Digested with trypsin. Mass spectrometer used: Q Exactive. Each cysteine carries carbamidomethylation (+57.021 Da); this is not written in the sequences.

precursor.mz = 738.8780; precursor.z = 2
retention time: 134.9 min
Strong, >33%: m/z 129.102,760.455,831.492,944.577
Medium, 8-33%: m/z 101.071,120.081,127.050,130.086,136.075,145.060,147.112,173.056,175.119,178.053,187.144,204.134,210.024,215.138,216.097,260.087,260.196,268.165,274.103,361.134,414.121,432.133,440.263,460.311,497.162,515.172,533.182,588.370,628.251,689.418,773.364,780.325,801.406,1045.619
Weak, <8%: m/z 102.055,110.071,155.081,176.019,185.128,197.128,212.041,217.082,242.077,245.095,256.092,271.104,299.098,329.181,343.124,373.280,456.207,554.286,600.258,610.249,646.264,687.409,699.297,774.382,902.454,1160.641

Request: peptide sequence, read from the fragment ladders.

The precursor appears at m/z 738.8780 with charge 2+; its neutral mass is 1475.741 Da.

The y-ion series, read from the C-terminus, with a start of 19.018 (water plus a proton):
y1 147.112: +128.094 = K
y2 260.196: +113.084 = L/I
y3 373.280: +113.084 = L/I
y4 460.311: +87.031 = S
y5 588.370: +128.059 = Q
y6 689.418: +101.048 = T
y7 760.455: +71.037 = A
y8 831.492: +71.037 = A
y9 944.577: +113.085 = L/I
y10 1045.619: +101.042 = T
y11 1160.641: +115.022 = D
Gap from the last y ion to MH+: 316.11 = a gap, not read here

Take a proton (1.007) as the start and read the b series from the N-terminus:
b2 173.056: +172.049 = a gap, perhaps D + G
b3 260.087: +87.031 = S
b5 432.133: +172.046 = a gap, perhaps D + G
b6 533.182: +101.049 = T
b7 646.264: +113.082 = L/I

Joining the ladders at b 260.087 and y 1160.641: 57.03 = G

Partial sequence: [172.049]SGDTLAATQSLLK. I and L are not distinguished.

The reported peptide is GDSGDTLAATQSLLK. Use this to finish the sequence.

172.049 = GD (calculated 172.048)
Whole peptide: calculated 1475.747 Da, measured 1475.741.

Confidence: firm, 99%
Annotated peaks: y1+ (147.112); y2+ (260.196); y3+ (373.280); y4+ (460.311); y5+ (588.370); y6+ (689.418); y7+ (760.455); y8+ (831.492); y9+ (944.577); y10+ (1045.619); y11+ (1160.641); b2+ (173.056); b3+ (260.087); b5+ (432.133); b6+ (533.182); b7+ (646.264); y1-H2O+ (129.102); y1-NH3+ (130.086); b3-H2O+ (242.077); b4-H2O+ (299.098); b5-H2O+ (414.121); b6-H2O+ (515.172); b7-H2O+ (628.251); b8-H2O+ (699.297); a2+ (145.060); int(LA) (185.128); int(TL-CO) (187.144); int(TL-H2O) (197.128); int(TL) (215.138); int(QS) (216.097); int(DT) (217.082); int(GDT-H2O) (256.092); int(GDT) (274.103); int(QSL) (329.181); int(SGDT) (361.134); imm(Q) (101.071)